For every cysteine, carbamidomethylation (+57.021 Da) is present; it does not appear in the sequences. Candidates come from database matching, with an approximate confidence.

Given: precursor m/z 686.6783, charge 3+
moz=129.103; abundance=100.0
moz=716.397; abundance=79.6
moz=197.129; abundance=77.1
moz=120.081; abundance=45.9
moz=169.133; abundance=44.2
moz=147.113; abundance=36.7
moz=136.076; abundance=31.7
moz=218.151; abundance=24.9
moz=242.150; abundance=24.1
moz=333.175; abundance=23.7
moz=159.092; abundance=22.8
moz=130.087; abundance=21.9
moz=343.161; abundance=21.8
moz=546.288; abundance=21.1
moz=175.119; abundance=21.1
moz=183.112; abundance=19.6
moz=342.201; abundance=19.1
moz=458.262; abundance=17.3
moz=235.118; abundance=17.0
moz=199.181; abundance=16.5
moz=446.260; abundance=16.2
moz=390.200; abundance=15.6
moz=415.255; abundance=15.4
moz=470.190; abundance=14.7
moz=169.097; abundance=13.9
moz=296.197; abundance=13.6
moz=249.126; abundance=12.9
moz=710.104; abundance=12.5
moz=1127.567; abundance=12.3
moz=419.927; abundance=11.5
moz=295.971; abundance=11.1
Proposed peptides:
#1 DTKIPDEQIVCNVGVGN(deam)AK | high, 90%
Modifications: deamidation on N17; Elemental formula: C86H144N24O32S; Precursor mass error: +1.5 ppm; Share of listed intensity explained: 31%; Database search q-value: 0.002; From protein: Universal stress protein (PMI1954, B4F0H2); Position in protein: 79-97; Protein's organism: Proteus mirabilis; Residues the ladder does not order: D1-I4, P5-V13, G14-V15
Identified fragments:
y1-H2O 129.103
y1-NH3 130.087
y1 147.113
y2 218.151
y3 333.175
y4 390.200
b4 458.262
y6 546.288

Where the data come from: Species in the dataset: Candida albicans and Proteus mirabilis HI4320. Proteolysis: trypsin. Spectra from Q Exactive HF.